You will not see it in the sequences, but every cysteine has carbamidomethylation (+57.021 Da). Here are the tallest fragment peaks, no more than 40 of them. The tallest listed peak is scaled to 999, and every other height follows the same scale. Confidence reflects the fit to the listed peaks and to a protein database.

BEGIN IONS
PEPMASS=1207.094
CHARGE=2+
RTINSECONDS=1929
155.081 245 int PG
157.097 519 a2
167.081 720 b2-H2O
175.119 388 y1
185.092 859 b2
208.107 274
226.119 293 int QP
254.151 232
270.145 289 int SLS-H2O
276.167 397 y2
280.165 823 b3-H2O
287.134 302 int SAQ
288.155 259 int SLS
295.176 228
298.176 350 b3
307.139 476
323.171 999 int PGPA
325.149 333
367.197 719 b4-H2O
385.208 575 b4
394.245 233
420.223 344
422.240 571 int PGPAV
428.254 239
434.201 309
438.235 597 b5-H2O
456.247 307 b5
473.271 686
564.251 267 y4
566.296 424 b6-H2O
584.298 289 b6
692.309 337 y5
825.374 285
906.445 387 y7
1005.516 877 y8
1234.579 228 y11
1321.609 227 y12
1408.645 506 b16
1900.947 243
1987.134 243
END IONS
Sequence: PSLSAQPGPAVSSGGDVTLQCQTR 0.99
PTMs: only the fixed ones
Intensity explained: 76%
Backbone bonds with an ion: 13 of 23
Source protein: Platelet glycoprotein VI (GP6, Q9HCN6)

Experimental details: Species sampled: Homo sapiens. Experimental condition: clinical group: histologically normal; time: adult; material: platelets; extract: basic reversed-phase peptide fractionation; method: basic reversed-phase fractionation, LTQ Orbitrap Velos; fraction: 04. Protein cleavage by trypsin. The method of fragmentation was HCD.